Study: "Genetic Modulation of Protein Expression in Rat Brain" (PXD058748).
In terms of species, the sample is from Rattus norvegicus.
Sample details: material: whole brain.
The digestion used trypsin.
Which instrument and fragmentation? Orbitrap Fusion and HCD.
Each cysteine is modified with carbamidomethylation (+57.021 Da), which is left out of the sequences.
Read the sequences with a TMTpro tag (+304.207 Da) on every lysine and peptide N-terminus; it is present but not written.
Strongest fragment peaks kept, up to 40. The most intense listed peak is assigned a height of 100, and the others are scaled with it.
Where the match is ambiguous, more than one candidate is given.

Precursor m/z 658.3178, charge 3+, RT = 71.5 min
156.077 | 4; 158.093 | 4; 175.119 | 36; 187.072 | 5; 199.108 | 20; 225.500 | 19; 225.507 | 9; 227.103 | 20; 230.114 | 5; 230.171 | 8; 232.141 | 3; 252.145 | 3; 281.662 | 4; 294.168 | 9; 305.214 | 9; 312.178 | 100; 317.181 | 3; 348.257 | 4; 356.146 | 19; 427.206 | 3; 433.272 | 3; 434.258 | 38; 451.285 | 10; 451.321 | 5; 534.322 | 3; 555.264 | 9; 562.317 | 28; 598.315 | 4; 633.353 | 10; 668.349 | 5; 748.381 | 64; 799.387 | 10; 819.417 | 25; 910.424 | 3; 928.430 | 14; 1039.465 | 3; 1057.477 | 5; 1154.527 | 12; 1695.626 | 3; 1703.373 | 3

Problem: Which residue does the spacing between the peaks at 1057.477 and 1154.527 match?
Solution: The spacing comes out at 97.050. That corresponds to proline (P), residue mass 97.053.

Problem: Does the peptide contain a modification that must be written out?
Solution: No reportable modification.

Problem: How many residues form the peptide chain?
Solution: The peptide is 14 residues long.

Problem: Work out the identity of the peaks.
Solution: 158.093 [y1-NH3], 175.119 [y1], 187.072 [int. AD], 199.108 [int. PE-CO], 227.103 [int. PE], 294.168 [y2-H2O], 305.214 [tag ion], 312.178 [y2], 356.146 [int. PEE], 427.206 [y3], 434.258 [b1], 534.322 [a2], 555.264 [y4], 562.317 [b2], 633.353 [b3], 668.349 [y5], 748.381 [b4], 799.387 [y6], 819.417 [b5], 910.424 [y7-H2O], 928.430 [y7], 1039.465 [y8-H2O], 1057.477 [y8], 1154.527 [y9]

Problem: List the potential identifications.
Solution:
- EQADAPEEMLQDHR, probability 99%

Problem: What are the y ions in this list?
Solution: y1, y2, y3, y4, y5, y6, y7, y8 and y9.